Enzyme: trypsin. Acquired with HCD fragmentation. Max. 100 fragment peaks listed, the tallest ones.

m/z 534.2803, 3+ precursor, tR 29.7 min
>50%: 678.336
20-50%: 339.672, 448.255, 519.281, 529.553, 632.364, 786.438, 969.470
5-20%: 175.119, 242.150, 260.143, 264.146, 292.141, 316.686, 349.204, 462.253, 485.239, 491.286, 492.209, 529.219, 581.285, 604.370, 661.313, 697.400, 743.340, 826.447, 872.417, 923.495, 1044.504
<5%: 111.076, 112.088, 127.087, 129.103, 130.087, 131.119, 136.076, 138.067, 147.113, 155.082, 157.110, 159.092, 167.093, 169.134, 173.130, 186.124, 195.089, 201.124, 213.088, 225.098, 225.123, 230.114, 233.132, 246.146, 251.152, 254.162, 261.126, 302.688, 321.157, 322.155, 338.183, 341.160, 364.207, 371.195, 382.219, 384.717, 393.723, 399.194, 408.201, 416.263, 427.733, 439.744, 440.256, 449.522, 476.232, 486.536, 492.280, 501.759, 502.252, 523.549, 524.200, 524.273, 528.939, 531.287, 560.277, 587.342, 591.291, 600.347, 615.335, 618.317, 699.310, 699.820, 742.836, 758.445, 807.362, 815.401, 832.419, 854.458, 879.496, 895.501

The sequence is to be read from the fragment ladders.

A precursor at m/z 534.2803 with charge 3+ means a neutral mass of 1599.819 Da.

y series | from C-terminus | start H2O + H+ (19.018):
y1 175.119: +156.101 = R
y2 338.183: +163.064 = Y
y4 581.285: +243.102 = a gap consistent with D + K, or D + Q, or E + N, or G + W
y5 678.336: +97.051 = P
y6 815.401: +137.065 = H
y7 872.417: +57.016 = G
y8 969.470: +97.053 = P
From the last y ion up to MH+: 631.36 = an open gap

b series, read from the N-terminus, starting from a proton (1.007):
b2 254.162: +253.155 = a gap consistent with P + R
b3 382.219: +128.057 = Q
b4 519.281: +137.062 = H
b5 632.364: +113.083 = L/I
b7 786.438: +154.074 = a gap consistent with G + P
b8 923.495: +137.057 = H

So far the sequence reads <253.155>QHLPGHP<243.102>YR, with masses in place of the unread parts. L is written for L/I.

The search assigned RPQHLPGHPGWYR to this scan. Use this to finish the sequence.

Gap 253.155 -> RP (253.154)
Gap 243.102 -> GW (243.101)
Whole peptide: calculated 1599.817 Da, measured 1599.819.

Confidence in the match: 99%
Annotation: 112.088 = immonium R-NH3 | 127.087 = int(PG-CO) | 136.076 = immonium Y | 155.082 = int(PG) | 157.110 = y1-H2O | 159.092 = immonium W | 167.093 = int(GH-CO) | 175.119 = y1 | 195.089 = int(GH) | 251.152 = int(HL) | 254.162 = b2 | 260.143 = b4^2 | 292.141 = int(PGH) | 316.686 = b5^2 | 321.157 = y2-NH3 | 338.183 = y2 | 339.672 = y5^2 | 341.160 = int(PGW) | 364.207 = b3-H2O | 382.219 = b3 | 384.717 = b7-H2O^2 | 393.723 = b7^2 | 408.201 = y6^2 | 462.253 = b8^2 | 485.239 = y8^2 | 491.286 = a4 | 502.252 = b4-NH3 | 519.281 = b4 | 581.285 = y4 | 604.370 = a5 | 615.335 = b5-NH3 | 632.364 = b5 | 661.313 = y5-NH3 | 678.336 = y5 | 758.445 = a7 | 786.438 = b7 | 815.401 = y6 | 872.417 = y7 | 895.501 = a8 | 923.495 = b8 | 969.470 = y8